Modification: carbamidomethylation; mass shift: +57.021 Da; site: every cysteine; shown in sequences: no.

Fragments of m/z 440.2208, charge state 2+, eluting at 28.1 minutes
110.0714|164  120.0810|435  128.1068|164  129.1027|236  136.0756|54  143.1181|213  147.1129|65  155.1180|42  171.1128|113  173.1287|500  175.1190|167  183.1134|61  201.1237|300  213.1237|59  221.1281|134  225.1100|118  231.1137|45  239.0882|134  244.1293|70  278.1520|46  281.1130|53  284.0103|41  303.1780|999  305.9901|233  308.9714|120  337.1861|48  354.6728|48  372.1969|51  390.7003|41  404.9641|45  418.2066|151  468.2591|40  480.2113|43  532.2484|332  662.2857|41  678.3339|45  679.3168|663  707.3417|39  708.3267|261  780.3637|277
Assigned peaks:
175.12 y1 +R
303.18 y2 +Q
418.21 y3 +N[Deamidated]
532.25 y4 +N
679.32 y5 +F
780.36 y6 +T
201.12 b2 +VT
662.29 y5-NH3
183.11 b2-H2O
173.13 a2
120.08 F immonium
Candidate sequences:
- VTFNN[Deamidated]QR [probable, 95%]
Calculated monoisotopic mass: 878.4246 Da; Mass error: +2.7 ppm; Matched intensity: 59%; Protein's organism: Homo sapiens; Stretches of unproven order: none

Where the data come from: Source species: Homo sapiens. Enzymatic digestion was performed using trypsin. The experiment used HCD for fragmentation.